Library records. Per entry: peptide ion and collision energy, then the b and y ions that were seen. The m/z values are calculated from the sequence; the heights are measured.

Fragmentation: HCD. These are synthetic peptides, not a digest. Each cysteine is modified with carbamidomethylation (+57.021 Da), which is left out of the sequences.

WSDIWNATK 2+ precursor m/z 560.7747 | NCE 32
147.113;20 (y1)
248.160;28 (y2)
274.119;20 (b2)
310.164;1 (y5++)
319.198;32 (y3)
366.706;2 (y6++)
389.146;19 (b3)
433.241;59 (y4)
502.230;5 (b4)
619.320;85 (y5)
688.309;3 (b5)
732.404;39 (y6)
802.352;1 (b6)
847.431;74 (y7)
934.463;100 (y8)

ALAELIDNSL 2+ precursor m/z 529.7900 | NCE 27
132.102;100 (y1)
185.128;62 (b2)
219.134;55 (y2)
256.166;27 (b3)
385.208;39 (b4)
448.204;24 (y4)
498.292;62 (b5)
561.288;17 (y5)
611.376;18 (b6)

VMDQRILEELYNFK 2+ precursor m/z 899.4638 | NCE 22
147.113;10 (y1)
294.181;14 (y2)
408.224;11 (y3)
571.287;9 (y4)
614.324;7 (b10++)
684.372;10 (y5)
726.896;100 (y11++)
826.411;17 (b13++)
985.514;13 (b8)
1114.556;9 (b9)
1390.703;20 (b11)

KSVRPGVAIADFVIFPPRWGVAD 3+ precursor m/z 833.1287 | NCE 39
134.045;10 (y1)
205.082;7 (y2)
398.245;14 (b8++)
449.233;14 (y8++)
454.787;14 (b9++)
471.304;7 (b4)
490.306;6 (b10++)
547.819;64 (b11++)
621.354;22 (b12++)
670.888;8 (b13++)
703.352;11 (y6)
724.446;9 (b7)
795.484;21 (b8)
800.405;33 (y7)
897.458;100 (y8)
908.568;11 (b9)
979.605;7 (b10)
1044.526;50 (y9)
1094.632;59 (b11)
1157.610;34 (y10)
1241.700;14 (b12)
1256.679;9 (y11)
1403.747;5 (y12)

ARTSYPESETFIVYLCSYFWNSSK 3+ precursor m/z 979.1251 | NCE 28
147.113;5 (y1)
234.145;15 (y2)
321.177;20 (y3)
435.220;41 (y4)
561.757;15 (b10++)
579.289;26 (b5)
621.299;50 (y5)
635.291;37 (b11++)
646.292;7 (y10++)
691.833;64 (b12++)
741.367;37 (b13++)
768.367;46 (y6)
805.384;10 (b7)
822.899;17 (b14++)
931.431;29 (y7)
1018.463;52 (y8)
1021.458;13 (b9)
1022.480;7 (y16++)
1122.506;18 (b10)
1178.494;100 (y9)
1269.575;42 (b11)
1291.578;40 (y10)
1382.659;34 (b12)
1454.641;57 (y11)
1481.727;30 (b13)
1553.709;22 (y12)